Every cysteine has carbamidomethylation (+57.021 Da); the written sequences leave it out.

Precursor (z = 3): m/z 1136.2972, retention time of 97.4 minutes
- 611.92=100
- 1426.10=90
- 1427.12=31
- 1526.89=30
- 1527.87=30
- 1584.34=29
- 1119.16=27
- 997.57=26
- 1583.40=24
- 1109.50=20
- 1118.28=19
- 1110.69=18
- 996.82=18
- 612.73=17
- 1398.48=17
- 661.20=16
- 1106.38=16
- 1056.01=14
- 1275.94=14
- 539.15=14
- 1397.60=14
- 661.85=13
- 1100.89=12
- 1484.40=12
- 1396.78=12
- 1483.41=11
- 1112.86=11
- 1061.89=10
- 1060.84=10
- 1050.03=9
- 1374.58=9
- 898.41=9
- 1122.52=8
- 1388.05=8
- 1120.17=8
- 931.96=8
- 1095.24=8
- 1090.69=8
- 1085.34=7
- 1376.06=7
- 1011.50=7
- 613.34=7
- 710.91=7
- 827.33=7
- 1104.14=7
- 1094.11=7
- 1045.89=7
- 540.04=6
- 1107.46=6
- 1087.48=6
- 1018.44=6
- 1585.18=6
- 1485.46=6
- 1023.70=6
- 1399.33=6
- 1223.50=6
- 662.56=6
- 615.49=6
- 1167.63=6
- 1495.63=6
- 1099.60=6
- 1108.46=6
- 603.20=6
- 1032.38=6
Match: QILSDGPFSEVLTSAQEAIVVPPFVAIAVRPR (confidence 0.90)
Formula: C156H252N40O45
Calculated mass: 3405.8660 Da
Precursor error: +1.1 ppm
Bonds covered: 7 of 31
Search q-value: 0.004
Observed mass: 3405.870 Da
Residues the ladder does not order: Q1-I2, P7-I19, P22-R32
Matched peaks:
- 611.92: y11^2
- 710.91: y13^2
- 1397.60: y26^2
- 1426.10: y27^2
- 1483.41: y28^2
- 1526.89: y29^2
- 1018.44: y29^3
- 1583.40: y30^2
- 1056.01: y30^3
- 539.15: b5-H2O
- 540.04: b5-H2O+i

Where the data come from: The digesting enzyme was trypsin. For these spectra the fragmentation method was CID. Fragment m/z values are accurate only to about 0.5.